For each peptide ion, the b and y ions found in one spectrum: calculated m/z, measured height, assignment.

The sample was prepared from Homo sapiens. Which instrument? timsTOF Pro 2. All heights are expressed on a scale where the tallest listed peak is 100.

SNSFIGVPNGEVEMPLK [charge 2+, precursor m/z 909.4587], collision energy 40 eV
289.114 79 b_3
357.250 56 y_3
436.183 100 b_4
549.267 62 b_5
606.288 33 b_6
617.333 41 y_5
705.357 17 b_7
902.465 49 y_8
1113.561 83 y_10
1212.629 49 y_11
1269.651 33 y_12
1382.735 65 y_13
1461.668 65 b_14

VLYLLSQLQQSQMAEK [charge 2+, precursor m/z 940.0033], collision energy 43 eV
213.160 42 b_2
347.193 70 y_3
376.223 48 b_3
478.233 60 y_4
489.307 53 b_4
602.391 39 b_5
606.292 58 y_5
689.423 36 b_6
693.324 76 y_6
817.482 68 b_7
821.382 63 y_7
930.566 18 b_8
949.441 100 y_8
1058.625 54 b_9
1062.525 42 y_9
1186.683 22 b_10
1190.583 7 y_10
1277.615 35 y_11
1390.699 18 y_12
1401.774 37 b_12

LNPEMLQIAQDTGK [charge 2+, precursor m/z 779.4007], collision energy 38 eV
228.134 34 b_2
420.209 47 y_4
454.230 41 b_4
548.267 36 y_5
585.270 70 b_5
619.305 43 y_6
698.354 47 b_6
732.389 100 y_7
826.413 26 b_7
860.447 39 y_8
973.531 48 y_9
1010.534 36 b_9
1104.572 38 y_10
1233.614 24 y_11
1330.667 56 y_12

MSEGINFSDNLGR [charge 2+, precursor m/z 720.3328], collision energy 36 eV
219.080 100 b_2
405.144 35 b_4
459.267 45 y_4
518.228 56 b_5
632.271 30 b_6
661.326 52 y_6
808.395 56 y_7
866.371 34 b_8
922.438 38 y_8
1035.522 8 y_9
1092.543 23 y_10
1221.586 8 y_11
1308.618 71 y_12

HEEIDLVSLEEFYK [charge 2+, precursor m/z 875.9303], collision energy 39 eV
267.109 86 b_2
310.176 93 y_2
457.245 63 y_3
509.235 47 b_4
586.287 100 y_4
624.262 58 b_5
715.330 50 y_5
737.346 67 b_6
828.414 38 y_6
836.415 34 b_7
915.446 55 y_7
923.447 19 b_8
1165.573 60 b_10
1294.616 27 b_11
1484.752 61 y_12
1613.795 19 y_13

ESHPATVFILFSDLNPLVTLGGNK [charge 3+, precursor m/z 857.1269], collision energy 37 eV
261.156 81 y_2
318.177 32 y_3
375.199 71 y_4
435.211 67 b_8²⁺
449.771 100 y_9²⁺
488.283 48 y_5
506.793 48 y_10²⁺
548.295 59 b_10²⁺
589.330 48 y_6
621.830 61 b_11²⁺
665.346 7 b_12²⁺
688.399 93 y_7
722.347 39 b_7
722.859 56 b_13²⁺
779.401 64 b_14²⁺
801.483 21 y_8
836.422 89 b_15²⁺
869.415 48 b_8
898.536 55 y_9
941.491 66 b_17²⁺
982.499 54 b_9
1012.579 36 y_10
1024.575 45 y_19²⁺
1095.583 31 b_10
1125.663 51 y_11
1240.690 36 y_12
1242.652 16 b_11
1327.722 7 y_13
1444.711 38 b_13

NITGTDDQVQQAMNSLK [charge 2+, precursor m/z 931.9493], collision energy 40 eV
329.182 80 b_3
347.229 24 y_3
386.203 33 b_4
461.272 54 y_4
487.251 100 b_5
592.312 63 y_5
602.278 77 b_6
663.349 76 y_6
717.305 66 b_7
791.408 28 y_7
845.364 76 b_8
919.467 59 y_8
944.432 47 b_9
1018.535 57 y_9
1072.491 13 b_10
1146.594 26 y_10
1200.549 62 b_11
1261.620 59 y_11
1271.586 36 b_12
1376.647 79 y_12
1534.717 21 y_14
1635.764 74 y_15

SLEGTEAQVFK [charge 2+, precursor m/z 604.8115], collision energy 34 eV
393.250 56 y_3
521.308 55 y_4
592.345 64 y_5
721.388 55 y_6
822.436 52 y_7
879.457 41 y_8
1008.500 100 y_9

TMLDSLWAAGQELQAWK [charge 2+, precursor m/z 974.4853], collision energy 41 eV
233.095 69 b_2
333.192 69 y_2
346.180 22 b_3
404.229 61 y_3
461.206 100 b_4
532.288 59 y_4
548.238 55 b_5
645.372 39 y_5
661.323 31 b_6
774.414 80 y_6
847.402 34 b_7
902.473 37 y_7
918.439 85 b_8
959.495 54 y_8
989.476 31 b_9
1030.532 27 y_9
1046.498 99 b_10
1101.569 51 y_10
1174.556 58 b_11
1287.648 50 y_11
1303.599 25 b_12
1400.732 26 y_12
1602.791 56 y_14

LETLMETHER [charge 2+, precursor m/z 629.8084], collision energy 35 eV
441.220 96 y_3
457.266 83 b_4
542.268 88 y_4
671.311 57 y_5
802.351 100 y_6
915.435 73 y_7
1016.483 51 y_8

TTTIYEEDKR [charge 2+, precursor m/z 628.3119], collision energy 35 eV
303.214 100 y_2
418.241 27 y_3
547.283 37 y_4
676.326 37 y_5
839.389 81 y_6
952.473 22 y_7
1053.521 47 y_8

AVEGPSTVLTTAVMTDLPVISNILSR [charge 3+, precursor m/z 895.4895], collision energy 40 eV
556.345 58 y_10²⁺
689.394 74 y_6
741.378 87 b_8
802.478 51 y_7
854.462 100 b_9
901.547 59 y_8
998.599 49 y_9
1072.603 42 y_20²⁺
1127.594 47 b_12
1226.710 37 y_11

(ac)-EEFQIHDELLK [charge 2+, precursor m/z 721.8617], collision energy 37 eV
260.197 100 y_2
373.281 53 y_3
826.373 28 b_6
1070.443 14 b_8
1183.527 28 b_9
1296.611 30 b_10